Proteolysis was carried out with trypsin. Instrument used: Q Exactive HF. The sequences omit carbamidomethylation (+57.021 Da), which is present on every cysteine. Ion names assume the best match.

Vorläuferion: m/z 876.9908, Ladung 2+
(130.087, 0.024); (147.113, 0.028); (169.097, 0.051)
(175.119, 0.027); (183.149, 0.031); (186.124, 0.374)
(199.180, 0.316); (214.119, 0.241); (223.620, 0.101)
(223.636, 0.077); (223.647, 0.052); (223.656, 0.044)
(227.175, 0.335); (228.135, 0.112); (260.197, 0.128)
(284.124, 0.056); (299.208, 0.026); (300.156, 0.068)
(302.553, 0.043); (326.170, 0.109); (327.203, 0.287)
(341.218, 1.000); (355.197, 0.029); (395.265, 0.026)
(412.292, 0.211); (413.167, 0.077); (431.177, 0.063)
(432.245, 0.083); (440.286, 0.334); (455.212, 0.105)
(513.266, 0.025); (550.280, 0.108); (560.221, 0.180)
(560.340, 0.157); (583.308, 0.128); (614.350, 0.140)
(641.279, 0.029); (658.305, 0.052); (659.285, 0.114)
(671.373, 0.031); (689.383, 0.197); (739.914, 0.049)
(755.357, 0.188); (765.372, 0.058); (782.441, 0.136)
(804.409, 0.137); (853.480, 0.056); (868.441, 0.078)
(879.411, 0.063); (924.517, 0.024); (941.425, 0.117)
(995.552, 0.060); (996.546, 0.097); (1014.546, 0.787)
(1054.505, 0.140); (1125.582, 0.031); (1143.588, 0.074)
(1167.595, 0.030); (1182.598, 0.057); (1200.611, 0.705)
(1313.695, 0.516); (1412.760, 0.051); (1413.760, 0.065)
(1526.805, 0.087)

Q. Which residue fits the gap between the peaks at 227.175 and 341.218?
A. Gap 114.043: asparagine (N), residue mass 114.043.

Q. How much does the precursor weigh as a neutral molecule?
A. Multiplying (m/z − 1.00728) by 2 gives a neutral mass of 1751.967 Da.

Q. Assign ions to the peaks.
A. 130.09 y1-NH3; 147.11 y1; 186.12 KG internal; 199.18 a2; 214.12 NV internal; 227.18 b2; 228.14 IN internal; 260.20 y2; 284.12 GEP internal; 300.16 LGE internal; 326.17 PID internal; 327.20 INV internal; 341.22 b3; 412.29 a4; 432.25 y4; 440.29 b4; 455.21 EPID internal; 560.34 y5; 583.31 PIDEK internal; 671.37 y6-H2O; 689.38 y6; 804.41 y7; 1014.55 y9; 1125.58 y10-H2O; 1143.59 y10; 1182.60 y11-H2O; 1200.61 y11; 1313.70 y12; 1412.76 y13; 1413.76 y13 iso1; 1526.81 y14

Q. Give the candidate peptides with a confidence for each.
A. IINVLGEPIDEKGDLK
Certainty: 0.99

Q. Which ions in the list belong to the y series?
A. y1, y2, y4, y5, y6, y7, y9, y10, y11, y12, y13 and y14.

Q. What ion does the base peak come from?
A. The annotation at m/z 341.218 is b3, which stands for the first 3 residues (IIN), charge 1+.

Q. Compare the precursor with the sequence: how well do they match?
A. Since the calculated m/z is 876.9907, the error works out to +0.1 ppm.